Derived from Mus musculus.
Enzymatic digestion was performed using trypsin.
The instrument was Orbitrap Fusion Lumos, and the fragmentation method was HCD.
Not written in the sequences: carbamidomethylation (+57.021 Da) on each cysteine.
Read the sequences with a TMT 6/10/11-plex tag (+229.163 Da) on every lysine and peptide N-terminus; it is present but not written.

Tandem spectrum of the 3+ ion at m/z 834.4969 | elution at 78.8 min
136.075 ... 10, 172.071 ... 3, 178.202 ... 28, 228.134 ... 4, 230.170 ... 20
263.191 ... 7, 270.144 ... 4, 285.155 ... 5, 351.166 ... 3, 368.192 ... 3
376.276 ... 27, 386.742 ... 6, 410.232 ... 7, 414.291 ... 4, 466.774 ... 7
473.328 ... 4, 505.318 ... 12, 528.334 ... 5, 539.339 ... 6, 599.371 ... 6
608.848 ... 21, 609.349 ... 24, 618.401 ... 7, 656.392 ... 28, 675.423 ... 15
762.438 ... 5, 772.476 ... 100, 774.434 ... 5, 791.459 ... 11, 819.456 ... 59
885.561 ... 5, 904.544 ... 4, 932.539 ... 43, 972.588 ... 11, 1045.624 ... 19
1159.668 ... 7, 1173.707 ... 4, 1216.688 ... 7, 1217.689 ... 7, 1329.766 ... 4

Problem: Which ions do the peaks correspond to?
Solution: 376.276: y1 +K, 505.318: y2 +E, 618.401: y3 +L, 675.423: y4 +G, 772.476: y5 +P, 386.742: y5++, 885.561: y6 +I, 972.588: y7 +S, 414.291: b2 +AL, 528.334: b3 +N, 599.371: b4 +A, 656.392: b5 +G, 819.456: b6 +Y, 932.539: b7 +I, 1045.624: b8 +L, 1159.668: b9 +N, 1216.688: b10 +G, 1329.766: b11 +L, 791.459: a6, 904.544: a7, 172.071: int(NG), 228.134: int(LN), 285.155: int(LNG), 136.075: immonium Y, 230.170: intact tag, 1217.689: b10 13C

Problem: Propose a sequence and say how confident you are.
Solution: ALNAGYILNGLTVSIPGLEK (prob. 0.99)

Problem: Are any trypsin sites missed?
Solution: Zero missed sites.